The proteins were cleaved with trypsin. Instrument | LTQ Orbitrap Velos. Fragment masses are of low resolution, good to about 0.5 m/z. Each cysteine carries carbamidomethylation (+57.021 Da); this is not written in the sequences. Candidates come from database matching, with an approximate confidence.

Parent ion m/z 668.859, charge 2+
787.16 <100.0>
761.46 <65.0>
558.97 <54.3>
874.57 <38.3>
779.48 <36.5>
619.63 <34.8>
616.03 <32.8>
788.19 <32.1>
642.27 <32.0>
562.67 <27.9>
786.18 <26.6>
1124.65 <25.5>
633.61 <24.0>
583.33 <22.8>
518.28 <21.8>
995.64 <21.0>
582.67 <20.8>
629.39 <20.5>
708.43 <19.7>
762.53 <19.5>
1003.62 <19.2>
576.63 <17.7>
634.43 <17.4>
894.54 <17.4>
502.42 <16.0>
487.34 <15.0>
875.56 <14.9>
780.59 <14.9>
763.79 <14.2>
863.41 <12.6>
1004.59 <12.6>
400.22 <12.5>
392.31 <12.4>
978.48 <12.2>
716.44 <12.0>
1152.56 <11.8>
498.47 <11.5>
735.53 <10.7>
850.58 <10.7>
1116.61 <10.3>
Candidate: VLETDAELYRK
Probability: 99%
PTMs: none
Formula: C59H97N15O20
Calculated mass: 1335.7034 Da
Matched intensity: 21%
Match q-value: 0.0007
Measured neutral mass: 1335.703 Da
Peak annotations: 498.47 is y8++ | 619.63 is y10++ | 629.39 is b6 | 708.43 is y5 | 779.48 is y6 | 780.59 is y6 13C | 894.54 is y7 | 995.64 is y8 | 1124.65 is y9